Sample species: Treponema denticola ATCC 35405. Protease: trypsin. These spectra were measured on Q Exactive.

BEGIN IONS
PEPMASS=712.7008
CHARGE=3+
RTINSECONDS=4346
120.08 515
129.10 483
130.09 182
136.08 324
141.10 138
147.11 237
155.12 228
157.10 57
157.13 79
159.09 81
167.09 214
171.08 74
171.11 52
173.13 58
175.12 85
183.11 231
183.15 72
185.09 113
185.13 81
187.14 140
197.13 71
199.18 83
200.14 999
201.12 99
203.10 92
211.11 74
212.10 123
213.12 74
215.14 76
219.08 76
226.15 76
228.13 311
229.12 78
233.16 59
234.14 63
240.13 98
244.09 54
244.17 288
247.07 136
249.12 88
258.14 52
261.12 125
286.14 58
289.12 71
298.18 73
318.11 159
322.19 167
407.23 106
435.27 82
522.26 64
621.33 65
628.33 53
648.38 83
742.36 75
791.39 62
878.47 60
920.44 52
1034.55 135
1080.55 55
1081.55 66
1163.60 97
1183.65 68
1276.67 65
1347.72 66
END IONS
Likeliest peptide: NITTIDMALEGVEKVDYPK 99%
Molecular formula: C94H154N22O32S | Calculated mass: 2135.0820 Da | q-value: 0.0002 | Precursor neutral mass: 2135.081 Da
Interpreted peaks: {"129.10": "y1-H2O", "130.09": "y1-NH3", "136.08": "immonium Y", "147.11": "y1", "200.14": "a2", "211.11": "b2-NH3", "226.15": "y2-H2O", "228.13": "b2", "244.17": "y2", "286.14": "internal EGV", "318.11": "internal DMA", "407.23": "y3", "522.26": "y4", "621.33": "y5", "878.47": "y7", "1034.55": "y9", "1163.60": "y10", "1276.67": "y11", "1347.72": "y12"}